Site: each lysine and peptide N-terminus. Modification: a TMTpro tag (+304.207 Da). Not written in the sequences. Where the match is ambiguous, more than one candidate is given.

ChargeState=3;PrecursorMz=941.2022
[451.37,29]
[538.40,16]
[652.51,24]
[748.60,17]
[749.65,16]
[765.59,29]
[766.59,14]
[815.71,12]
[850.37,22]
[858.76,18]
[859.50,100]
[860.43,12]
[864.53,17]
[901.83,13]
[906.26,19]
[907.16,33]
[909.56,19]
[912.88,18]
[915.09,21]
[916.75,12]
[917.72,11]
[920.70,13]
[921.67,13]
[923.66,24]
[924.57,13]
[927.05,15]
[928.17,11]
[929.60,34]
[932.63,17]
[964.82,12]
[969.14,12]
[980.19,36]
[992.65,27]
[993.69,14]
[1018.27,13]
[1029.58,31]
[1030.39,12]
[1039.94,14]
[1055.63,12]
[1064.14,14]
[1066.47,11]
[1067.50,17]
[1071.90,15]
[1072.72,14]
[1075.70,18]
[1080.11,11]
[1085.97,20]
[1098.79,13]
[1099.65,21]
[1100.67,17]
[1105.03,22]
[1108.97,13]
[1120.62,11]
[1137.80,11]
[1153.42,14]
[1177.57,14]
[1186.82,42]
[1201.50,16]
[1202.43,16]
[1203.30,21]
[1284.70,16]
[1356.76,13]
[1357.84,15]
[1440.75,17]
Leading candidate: QLLAQQLGAESADSIGAVLNSK
Confidence in the match: fairly high, 90%
Modified residues: only the fixed ones
Molecular formula: C110[13C]14H211N29[15N]4O40
Precursor error: +0.2 ppm
Protein: N(6)-adenosine-methyltransferase non-catalytic subunit METTL14 (METTL14, Q9HCE5)
Precursor neutral mass: 2820.585 Da
Order taken from the database: Q1-L7, G8-E10, S11-D13, S14-I15, G16-A17
Peak identities:
mz,ion
451.37,y1
538.40,y2
652.51,y3
765.59,y4
766.59,y4 M+1
815.71,b13++
864.53,y5
992.65,y7
993.69,y7 M+1
1085.97,b19++
1099.65,b7
1100.67,b7 M+1
1356.76,b10

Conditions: organism=Homo sapiens. Sample conditions: strain: HEK293T; material: cultured cells; extract: AHA-labelled newly synthesized proteins, streptavidin enrichment. Enzyme: trypsin. Which instrument and fragmentation? Orbitrap Fusion Lumos and CID. Fragment masses are of low resolution, good to about 0.5 m/z.